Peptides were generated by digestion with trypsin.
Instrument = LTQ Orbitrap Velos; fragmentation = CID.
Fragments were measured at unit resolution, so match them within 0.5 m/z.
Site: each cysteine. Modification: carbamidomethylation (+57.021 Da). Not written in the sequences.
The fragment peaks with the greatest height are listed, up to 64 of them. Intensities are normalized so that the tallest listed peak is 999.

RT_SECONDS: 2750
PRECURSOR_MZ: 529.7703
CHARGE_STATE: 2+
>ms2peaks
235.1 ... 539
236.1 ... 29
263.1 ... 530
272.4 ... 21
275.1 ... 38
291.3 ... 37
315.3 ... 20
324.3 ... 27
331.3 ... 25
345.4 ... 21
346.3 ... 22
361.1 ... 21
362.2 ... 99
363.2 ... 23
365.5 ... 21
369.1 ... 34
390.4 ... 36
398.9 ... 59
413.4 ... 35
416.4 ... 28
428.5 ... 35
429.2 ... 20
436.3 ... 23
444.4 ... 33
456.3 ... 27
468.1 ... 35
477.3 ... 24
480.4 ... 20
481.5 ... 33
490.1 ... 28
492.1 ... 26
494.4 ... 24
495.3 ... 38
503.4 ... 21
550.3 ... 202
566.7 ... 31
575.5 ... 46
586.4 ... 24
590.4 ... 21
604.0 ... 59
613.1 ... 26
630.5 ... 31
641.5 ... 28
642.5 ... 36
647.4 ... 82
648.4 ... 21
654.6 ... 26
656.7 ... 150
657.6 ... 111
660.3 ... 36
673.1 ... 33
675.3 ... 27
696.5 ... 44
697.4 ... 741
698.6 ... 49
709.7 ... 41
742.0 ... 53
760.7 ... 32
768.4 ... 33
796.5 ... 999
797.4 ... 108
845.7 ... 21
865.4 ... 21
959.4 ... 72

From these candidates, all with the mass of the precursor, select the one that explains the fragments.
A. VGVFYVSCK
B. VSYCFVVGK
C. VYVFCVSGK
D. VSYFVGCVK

C, peptide VYVFCVSGK.

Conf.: high, 99%
Annotation:
* 291.3 = y3
* 550.3 = y5
* 697.4 = y6
* 796.5 = y7
* 959.4 = y8
* 263.1 = b2
* 362.2 = b3
* 768.4 = b6
* 235.1 = a2
* 363.2 = b3 isotope
* 698.6 = y6 isotope
* 797.4 = y7 isotope